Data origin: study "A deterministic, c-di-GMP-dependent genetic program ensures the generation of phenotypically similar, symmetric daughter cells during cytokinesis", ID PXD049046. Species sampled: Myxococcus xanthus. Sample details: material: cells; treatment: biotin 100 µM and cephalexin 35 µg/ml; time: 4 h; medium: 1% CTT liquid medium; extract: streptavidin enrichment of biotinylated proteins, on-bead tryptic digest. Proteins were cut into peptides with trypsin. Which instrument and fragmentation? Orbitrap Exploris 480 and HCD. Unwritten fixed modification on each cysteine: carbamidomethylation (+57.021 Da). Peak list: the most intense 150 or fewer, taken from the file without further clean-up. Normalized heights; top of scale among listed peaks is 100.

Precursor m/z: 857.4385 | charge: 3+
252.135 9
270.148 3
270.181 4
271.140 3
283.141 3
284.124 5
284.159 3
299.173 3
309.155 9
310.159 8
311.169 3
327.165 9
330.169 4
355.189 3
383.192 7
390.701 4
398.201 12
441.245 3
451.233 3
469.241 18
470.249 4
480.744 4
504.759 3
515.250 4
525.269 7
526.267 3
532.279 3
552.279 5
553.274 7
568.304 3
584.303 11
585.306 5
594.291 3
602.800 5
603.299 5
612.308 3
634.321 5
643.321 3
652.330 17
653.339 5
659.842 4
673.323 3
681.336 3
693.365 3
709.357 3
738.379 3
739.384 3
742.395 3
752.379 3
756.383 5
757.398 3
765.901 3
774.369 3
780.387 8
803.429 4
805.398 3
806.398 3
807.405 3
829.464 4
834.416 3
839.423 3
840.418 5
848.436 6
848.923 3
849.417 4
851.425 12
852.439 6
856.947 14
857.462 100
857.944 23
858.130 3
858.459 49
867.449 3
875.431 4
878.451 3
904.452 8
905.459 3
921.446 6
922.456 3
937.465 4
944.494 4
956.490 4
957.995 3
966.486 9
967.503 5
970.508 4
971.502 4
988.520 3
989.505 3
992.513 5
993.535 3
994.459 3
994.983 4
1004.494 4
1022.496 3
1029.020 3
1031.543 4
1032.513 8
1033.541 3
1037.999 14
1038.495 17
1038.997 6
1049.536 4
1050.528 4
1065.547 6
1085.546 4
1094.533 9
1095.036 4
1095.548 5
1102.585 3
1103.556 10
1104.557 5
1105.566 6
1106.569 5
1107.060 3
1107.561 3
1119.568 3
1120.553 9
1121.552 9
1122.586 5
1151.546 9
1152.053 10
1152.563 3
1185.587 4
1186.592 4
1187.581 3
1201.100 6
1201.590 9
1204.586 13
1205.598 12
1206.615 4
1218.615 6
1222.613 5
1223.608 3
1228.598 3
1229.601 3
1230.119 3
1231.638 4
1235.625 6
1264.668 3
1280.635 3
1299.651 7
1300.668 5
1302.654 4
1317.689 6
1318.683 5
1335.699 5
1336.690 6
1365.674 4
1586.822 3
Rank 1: SELGQGTTFTVTLPTAPDAVPTQAAP, fairly confident, 90%
Elemental formula: C113H180N28O40 | Monoisotopic mass: 2569.2912 Da | Bonds covered: 10 of 25 | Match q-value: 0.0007 | Stretches of unproven order: S1-L3, G4-Q5, G6-T7, V11-T12, P14-A16, P17-V20, P21-P26
Fragment assignments: 584.303 y(6); 966.486 y(10); 1235.625 y(13) +PTA; 330.169 b(3) +SEL; 515.250 b(5) +GQ; 673.323 b(7) +GT; 774.369 b(8) +T; 921.446 b(9) +F; 1022.496 b(10) +T; 1222.613 b(12) +VT; 1335.699 b(13) +L; 469.241 y(5)-H2O; 1120.553 y(12)-H2O; 1218.615 y(13)-NH3; 1004.494 b(10)-H2O; 1103.556 b(11)-H2O; 1204.586 b(12)-H2O; 1317.689 b(13)-H2O; 1586.822 b(16)-H2O; 851.425 parent-H2O³⁺; 252.135 PTA-H2O internal; 270.148 PTA internal; 271.140 QAA internal; 284.124 APD internal; 299.173 LGQ internal; 470.249 y(5)-H2O+i; 585.306 y(6)+i; 922.456 b(9)+i; 1104.557 b(11)-H2O+i; 1105.566 b(11)-H2O+2i; 1106.569 b(11)-H2O+3i; 1121.552 y(12)-H2O+i; 1205.598 b(12)-H2O+i; 1223.608 b(12)+i; 1318.683 b(13)-H2O+i